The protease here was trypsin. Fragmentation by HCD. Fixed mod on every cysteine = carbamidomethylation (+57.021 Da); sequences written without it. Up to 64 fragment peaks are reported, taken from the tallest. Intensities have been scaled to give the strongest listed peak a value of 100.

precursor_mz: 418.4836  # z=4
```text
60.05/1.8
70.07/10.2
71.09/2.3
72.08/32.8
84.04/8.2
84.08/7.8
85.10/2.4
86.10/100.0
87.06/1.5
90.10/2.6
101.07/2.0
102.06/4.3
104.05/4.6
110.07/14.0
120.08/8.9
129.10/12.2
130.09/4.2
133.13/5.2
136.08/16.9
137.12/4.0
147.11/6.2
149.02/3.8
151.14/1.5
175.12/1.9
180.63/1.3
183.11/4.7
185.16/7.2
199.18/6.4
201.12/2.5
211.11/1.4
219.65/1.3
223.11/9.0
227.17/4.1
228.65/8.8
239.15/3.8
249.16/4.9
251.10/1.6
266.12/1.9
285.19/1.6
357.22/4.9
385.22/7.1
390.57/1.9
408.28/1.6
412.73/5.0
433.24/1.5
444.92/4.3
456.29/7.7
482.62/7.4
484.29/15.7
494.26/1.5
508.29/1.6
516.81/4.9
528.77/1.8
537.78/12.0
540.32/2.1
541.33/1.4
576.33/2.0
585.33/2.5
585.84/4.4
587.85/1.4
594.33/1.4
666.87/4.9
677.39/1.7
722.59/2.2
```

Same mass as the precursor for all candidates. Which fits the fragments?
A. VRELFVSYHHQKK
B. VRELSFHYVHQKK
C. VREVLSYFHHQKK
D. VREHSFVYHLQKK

Choice C (VREVLSYFHHQKK).

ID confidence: confident
Annotated peaks:
m/z 147.11: y1+
m/z 540.32: y4+
m/z 677.39: y5+
m/z 412.73: y6++
m/z 494.26: y7++
m/z 537.78: y8++
m/z 594.33: y9++
m/z 385.22: b3+
m/z 484.29: b4+
m/z 129.10: y1-H2O+
m/z 130.09: y1-NH3+
m/z 528.77: y8-H2O++
m/z 239.15: b2-NH3+
m/z 120.08: b2-NH3++
m/z 357.22: a3+
m/z 456.29: a4+
m/z 183.11: int. LS-H2O
m/z 201.12: int. LS
m/z 223.11: int. SY-CO
m/z 251.10: int. SY
m/z 266.12: int. HQ
m/z 60.05: S immonium
m/z 72.08: V immonium
m/z 84.04: E-H2O immonium
m/z 84.08: K-NH3 immonium
m/z 86.10: L/I immonium
m/z 101.07: Q immonium
m/z 102.06: E immonium
m/z 110.07: H immonium
m/z 136.08: Y immonium